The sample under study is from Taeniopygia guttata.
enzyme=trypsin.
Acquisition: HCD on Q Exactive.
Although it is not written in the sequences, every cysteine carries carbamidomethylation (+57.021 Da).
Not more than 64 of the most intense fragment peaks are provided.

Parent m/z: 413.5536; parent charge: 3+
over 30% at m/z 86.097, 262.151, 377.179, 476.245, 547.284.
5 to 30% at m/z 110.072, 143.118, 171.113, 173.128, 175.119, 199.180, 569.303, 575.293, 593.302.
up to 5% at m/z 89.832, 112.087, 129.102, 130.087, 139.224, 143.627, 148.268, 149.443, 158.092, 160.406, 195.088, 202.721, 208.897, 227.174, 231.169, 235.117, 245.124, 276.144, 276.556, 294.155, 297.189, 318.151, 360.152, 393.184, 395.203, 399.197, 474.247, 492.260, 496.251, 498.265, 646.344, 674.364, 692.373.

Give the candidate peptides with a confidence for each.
{"TPHGVTVAVDSR": "high"}

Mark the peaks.
y1 +R = 175.119, y2 +S = 262.151, y3 +D = 377.179, y4 +V = 476.245, y5 +A = 547.284, y6 +V = 646.344, y11^2 = 569.303, b4 = 393.184, b5 +V = 492.260, b6 +T = 593.302, b7 +V = 692.373, y1-NH3 = 158.092, y2-NH3 = 245.124, y3-NH3 = 360.152, b3-H2O = 318.151, b5-H2O = 474.247, b6-H2O = 575.293, b7-H2O = 674.364, a2 = 171.113, int HG = 195.088, int PH = 235.117, int HGV = 294.155, int HGVT = 395.203, immonium H = 110.072, immonium R-NH3 = 112.087

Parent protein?
Proteasome subunit beta type-5 (PSMB5, A0A674GR65), residues 159 to 170 (not unique: other genes encoding it, 7).

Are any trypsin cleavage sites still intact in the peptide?
None.

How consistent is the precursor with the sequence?
-2.0 ppm, based on a calculated m/z of 413.5544.

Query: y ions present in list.
y1, y2, y3, y4, y5, y6 and y11.